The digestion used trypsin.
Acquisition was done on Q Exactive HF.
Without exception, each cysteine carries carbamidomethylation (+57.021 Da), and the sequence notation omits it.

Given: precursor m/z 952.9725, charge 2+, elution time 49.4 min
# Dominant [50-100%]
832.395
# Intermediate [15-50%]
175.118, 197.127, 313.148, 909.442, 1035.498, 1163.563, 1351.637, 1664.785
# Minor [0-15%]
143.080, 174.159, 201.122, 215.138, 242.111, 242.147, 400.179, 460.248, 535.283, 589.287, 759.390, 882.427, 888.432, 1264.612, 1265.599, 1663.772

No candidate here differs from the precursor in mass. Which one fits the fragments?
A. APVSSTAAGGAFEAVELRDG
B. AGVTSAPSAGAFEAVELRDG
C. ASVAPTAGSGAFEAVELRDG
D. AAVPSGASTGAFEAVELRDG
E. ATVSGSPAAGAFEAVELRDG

Answer: D

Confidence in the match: 99%
Ions assigned: y(4)+ 460.248 | y(5)+ 589.287 | y(7)+ 759.390 | y(8)+ 888.432 | y(9)+ 1035.498 | y(11)+ 1163.563 | y(12)+ 1264.612 | y(13)+ 1351.637 | y(17)+ 1663.772 | y(17)++ 832.395 | b(2)+ 143.080 | b(3)+ 242.147 | VP internal 197.127 | PSG internal 242.111 | PSGA internal 313.148 | PSGAS internal 400.179 | y(17)+ 13C 1664.785